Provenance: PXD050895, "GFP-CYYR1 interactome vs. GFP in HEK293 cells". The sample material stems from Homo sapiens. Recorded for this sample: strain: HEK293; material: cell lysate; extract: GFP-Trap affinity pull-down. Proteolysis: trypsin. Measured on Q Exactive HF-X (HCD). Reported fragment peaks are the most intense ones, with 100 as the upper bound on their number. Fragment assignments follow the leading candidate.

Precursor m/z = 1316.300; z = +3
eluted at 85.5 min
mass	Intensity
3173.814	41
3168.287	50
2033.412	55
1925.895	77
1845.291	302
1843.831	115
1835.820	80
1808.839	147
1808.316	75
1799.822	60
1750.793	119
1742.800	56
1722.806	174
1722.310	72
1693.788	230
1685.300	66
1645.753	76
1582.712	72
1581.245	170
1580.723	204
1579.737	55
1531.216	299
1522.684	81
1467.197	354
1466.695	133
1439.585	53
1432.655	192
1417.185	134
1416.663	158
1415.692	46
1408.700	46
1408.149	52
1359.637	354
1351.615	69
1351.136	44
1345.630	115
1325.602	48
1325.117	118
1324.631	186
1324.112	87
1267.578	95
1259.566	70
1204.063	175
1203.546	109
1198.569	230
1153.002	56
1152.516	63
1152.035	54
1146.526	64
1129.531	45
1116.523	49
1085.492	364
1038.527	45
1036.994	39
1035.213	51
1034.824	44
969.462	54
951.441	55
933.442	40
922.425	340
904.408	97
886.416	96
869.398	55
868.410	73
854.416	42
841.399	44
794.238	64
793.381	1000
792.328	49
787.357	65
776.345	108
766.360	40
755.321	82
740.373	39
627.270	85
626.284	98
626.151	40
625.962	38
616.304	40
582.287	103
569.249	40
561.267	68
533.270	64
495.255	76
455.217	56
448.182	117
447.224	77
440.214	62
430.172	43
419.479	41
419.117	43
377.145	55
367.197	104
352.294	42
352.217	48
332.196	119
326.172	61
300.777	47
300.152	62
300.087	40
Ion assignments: {"367.197": "y3 +GYK", "495.255": "y4 +Q", "582.287": "y5 +S", "793.381": "y7 +PN", "922.425": "y8 +E", "1085.492": "y9 +Y", "1198.569": "y10 +L", "1345.630": "y11 +F", "1432.655": "y12 +S", "1579.737": "y13 +F", "1146.526": "y19 2+", "1203.546": "y20 2+ +N", "1267.578": "y21 2+ +Q", "1324.112": "y22 2+ +L", "1359.637": "y23 2+ +A", "1466.695": "y25 2+ +TI", "1531.216": "y26 2+ +E", "1693.788": "y29 2+ +PEV", "1722.310": "y30 2+ +G", "1808.316": "y32 2+ +DG", "1843.831": "y33 2+ +A", "332.196": "b3 +FIA", "447.224": "b4 +D", "561.267": "b6 +GG", "787.357": "b8 +PE", "886.416": "b9 +V", "1116.523": "b11 +ET", "776.345": "y7-NH3", "904.408": "y8-H2O", "1351.136": "y23-NH3 2+", "1522.684": "y26-NH3 2+", "1685.300": "y29-NH3 2+", "1799.822": "y32-NH3 2+", "868.410": "b9-H2O", "533.270": "a6", "300.152": "internal-IAD", "326.172": "internal-PEV", "1467.197": "y25 2+ isotope", "1722.806": "y30 2+ isotope"}
Ranked matches:
* FIADGGPEVETIALQNNRENQAFSFLYEPNSQGYK 99%
PTMs: none
Share of listed intensity explained: 57%
Bond coverage: 24 of 34
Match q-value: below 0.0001
Source protein: SURP and G-patch domain-containing protein 1 (SUGP1, Q8IWZ8)
Location: 273-307
Residues whose order the peaks leave open: F1-I2, P7-E8, N17-A22, P29-N30, G33-K35